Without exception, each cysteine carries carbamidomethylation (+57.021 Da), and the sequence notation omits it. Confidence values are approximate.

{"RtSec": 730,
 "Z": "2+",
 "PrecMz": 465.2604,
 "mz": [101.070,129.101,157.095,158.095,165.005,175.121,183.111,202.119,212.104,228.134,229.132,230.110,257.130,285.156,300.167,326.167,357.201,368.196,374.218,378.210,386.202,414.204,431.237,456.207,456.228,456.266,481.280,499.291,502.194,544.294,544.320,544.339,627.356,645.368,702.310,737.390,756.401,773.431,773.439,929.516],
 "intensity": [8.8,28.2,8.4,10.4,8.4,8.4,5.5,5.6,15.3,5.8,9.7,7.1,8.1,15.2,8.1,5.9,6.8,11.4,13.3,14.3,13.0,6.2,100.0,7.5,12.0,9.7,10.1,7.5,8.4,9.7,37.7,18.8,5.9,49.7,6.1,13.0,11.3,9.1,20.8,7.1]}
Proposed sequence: GVQTIGGAAR, 0.99
Monoisotopic mass: 928.5090 Da | Precursor mass error: -3.0 ppm | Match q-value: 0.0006 | Measured neutral mass: 928.506 Da | Stretches of unproven order: G1-V2, G7-A9
Identified fragments:
* 101.070 = imm(Q)
* 129.101 = a_2
* 157.095 = b_2
* 158.095 = y_1-NH3
* 175.121 = y_1
* 228.134 = int(VQ)
* 229.132 = y_2-NH3
* 285.156 = b_3
* 300.167 = y_3-NH3
* 368.196 = b_4-H2O
* 374.218 = y_4
* 378.210 = y_8-H2O(2+)
* 386.202 = b_4
* 414.204 = y_5-NH3
* 431.237 = y_5
* 481.280 = b_5-H2O
* 499.291 = b_5
* 544.320 = y_6
* 627.356 = y_7-H2O
* 645.368 = y_7
* 737.390 = b_9-H2O
* 756.401 = y_8-NH3
* 773.431 = y_8
* 929.516 = precursor

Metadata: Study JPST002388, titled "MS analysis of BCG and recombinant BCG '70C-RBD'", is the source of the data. Sample details: organism: Mycobacterium bovis BCG; medium: Sauton medium; extract: SDS-PAGE gel band, in-gel trypsin digest. Digested with trypsin. The mass spectrometer was TripleTOF 5600.